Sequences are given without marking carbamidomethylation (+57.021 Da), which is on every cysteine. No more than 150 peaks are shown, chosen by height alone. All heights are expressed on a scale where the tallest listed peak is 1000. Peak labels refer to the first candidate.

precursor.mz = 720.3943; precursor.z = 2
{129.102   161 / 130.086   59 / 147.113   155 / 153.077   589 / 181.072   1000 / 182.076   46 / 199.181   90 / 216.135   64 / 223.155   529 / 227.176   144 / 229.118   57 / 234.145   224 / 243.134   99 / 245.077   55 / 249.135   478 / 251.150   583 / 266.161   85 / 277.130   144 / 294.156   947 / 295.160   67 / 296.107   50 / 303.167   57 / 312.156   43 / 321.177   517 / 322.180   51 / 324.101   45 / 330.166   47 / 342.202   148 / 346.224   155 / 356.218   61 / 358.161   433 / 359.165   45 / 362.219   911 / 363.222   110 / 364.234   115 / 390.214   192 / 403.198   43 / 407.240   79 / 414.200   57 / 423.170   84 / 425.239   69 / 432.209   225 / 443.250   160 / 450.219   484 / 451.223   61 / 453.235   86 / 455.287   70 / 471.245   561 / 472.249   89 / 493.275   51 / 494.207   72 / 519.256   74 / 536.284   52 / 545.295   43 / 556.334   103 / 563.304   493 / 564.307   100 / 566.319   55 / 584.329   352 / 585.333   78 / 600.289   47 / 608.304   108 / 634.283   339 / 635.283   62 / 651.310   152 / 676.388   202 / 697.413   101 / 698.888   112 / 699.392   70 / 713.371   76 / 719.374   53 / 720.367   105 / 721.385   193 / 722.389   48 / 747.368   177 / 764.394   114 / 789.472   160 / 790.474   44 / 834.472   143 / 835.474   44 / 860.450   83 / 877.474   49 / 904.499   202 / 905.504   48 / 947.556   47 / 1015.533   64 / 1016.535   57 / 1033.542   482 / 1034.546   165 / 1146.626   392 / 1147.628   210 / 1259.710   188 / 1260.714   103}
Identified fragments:
y1 +K	147.113
y2 +S	234.145
y3 +S	321.177
y4 +E	450.219
y5 +I	563.304
y6 +I	676.388
y7 +L	789.472
y8 +D	904.499
y9 +E	1033.542
y10 +I	1146.626
y11 +L	1259.710
b1 +(carb)-H	181.072
b2 +L	294.156
b3 +I	407.240
b4 +E	536.284
b5 +D	651.310
b6 +L	764.394
b7 +I	877.474
y1-H2O	129.102
y1-NH3	130.086
y2-H2O	216.135
y3-H2O	303.167
y4-H2O	432.209
y5-H2O	545.295
y9-H2O	1015.533
a1	153.077
a2	266.161
internal LI-CO	199.181
internal LI	227.176
internal DL	229.118
internal IE	243.134
internal ED	245.077
internal IES-H2O	312.156
internal IES	330.166
internal DLI	342.202
internal LIE	356.218
internal IED	358.161
internal IIES	443.250
internal DLII	455.287
internal LIED	471.245
b1 isotope	182.076
b2 isotope	295.160
y3 isotope	322.180
internal IED isotope	359.165
y4 isotope	451.223
internal LIED isotope	472.249
y5 isotope	564.307
y7 isotope	790.474
y8 isotope	905.504
y9-H2O isotope	1016.535
y9 isotope	1034.546
y10 isotope	1147.628
y11 isotope	1260.714
Rank 1: (carb)-HLIEDLIIESSK - 0.99
Modifications: carbamylation on the N-terminus; Matched intensity: 62%; Bond coverage: 11 of 11; From protein: Dematin (DMTN, Q08495); Organism: Homo sapiens; Precursor neutral mass: 1438.774 Da; Order not shown by the fragments: none

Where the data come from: The biological source of the sample is Homo sapiens. The sample: clinical group: histologically normal; time: adult; material: CD4+ T cells; extract: basic reversed-phase peptide fractionation; method: basic reversed-phase fractionation, LTQ Orbitrap Elite; fraction: 12. The digest was prepared with trypsin. Fragmentation mode: HCD.